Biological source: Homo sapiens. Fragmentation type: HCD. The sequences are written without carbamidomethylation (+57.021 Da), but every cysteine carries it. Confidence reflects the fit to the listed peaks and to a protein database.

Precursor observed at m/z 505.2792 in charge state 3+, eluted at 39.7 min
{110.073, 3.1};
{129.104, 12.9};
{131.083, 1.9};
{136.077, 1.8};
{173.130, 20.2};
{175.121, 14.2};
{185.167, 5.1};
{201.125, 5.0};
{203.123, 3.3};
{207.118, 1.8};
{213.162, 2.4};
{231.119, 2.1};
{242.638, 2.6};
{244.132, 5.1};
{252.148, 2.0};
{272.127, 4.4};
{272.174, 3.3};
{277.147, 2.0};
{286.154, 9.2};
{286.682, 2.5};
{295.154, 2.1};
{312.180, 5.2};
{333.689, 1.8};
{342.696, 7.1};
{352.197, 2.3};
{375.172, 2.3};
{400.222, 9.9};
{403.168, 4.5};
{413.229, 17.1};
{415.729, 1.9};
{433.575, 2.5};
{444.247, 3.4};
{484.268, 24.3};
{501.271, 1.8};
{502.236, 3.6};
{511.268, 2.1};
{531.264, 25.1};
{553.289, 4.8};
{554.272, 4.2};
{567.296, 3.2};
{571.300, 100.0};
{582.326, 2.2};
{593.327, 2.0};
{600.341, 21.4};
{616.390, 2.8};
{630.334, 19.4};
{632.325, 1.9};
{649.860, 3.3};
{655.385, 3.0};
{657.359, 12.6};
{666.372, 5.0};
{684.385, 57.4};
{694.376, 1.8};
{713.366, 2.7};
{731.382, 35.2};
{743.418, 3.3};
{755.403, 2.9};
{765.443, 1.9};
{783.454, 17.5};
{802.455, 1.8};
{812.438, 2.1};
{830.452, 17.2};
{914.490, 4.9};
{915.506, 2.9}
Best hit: SIKDGVMVLSATHR - 99%
Calculated mass: 1512.8082 Da; Share of listed intensity explained: 81%; Bond coverage: 11 of 13; Source protein: 5'-AMP-activated protein kinase subunit beta-1 (PRKAB1, Q9Y478); Location: 243-256; Measured neutral mass: 1512.816 Da; Residues whose order the peaks leave open: S1-I2, K3-D4
Fragment matches: y5 at 571.300; y6 at 684.385; b7 at 731.382; y4 at 484.268; b6 at 600.341; a2 at 173.130; y7 at 783.454; b8 at 830.452; y3 at 413.229; y1 at 175.121; y12(2+) at 657.359; internal-KDGV at 400.222; y5(2+) at 286.154; y6(2+) at 342.696; y2 at 312.180; internal-VL-CO at 185.167; internal-KD at 244.132; b2 at 201.125; y6-H2O at 666.372; y8 at 914.490; y5-H2O at 553.289; internal-DGVM at 403.168; internal-DGV at 272.127; y5-NH3 at 554.272; b4 at 444.247; internal-VM-CO at 203.123; immonium H at 110.073; b7-H2O at 713.366; y4(2+) at 242.638; internal-VL at 213.162; b6-H2O at 582.326; b8-H2O at 812.438; internal-VM at 231.119; y2-NH3 at 295.154; y5-H2O(2+) at 277.147; b8(2+) at 415.729; y7-H2O at 765.443; y3(2+) at 207.118; b5 at 501.271; a8 at 802.455; y6-H2O(2+) at 333.689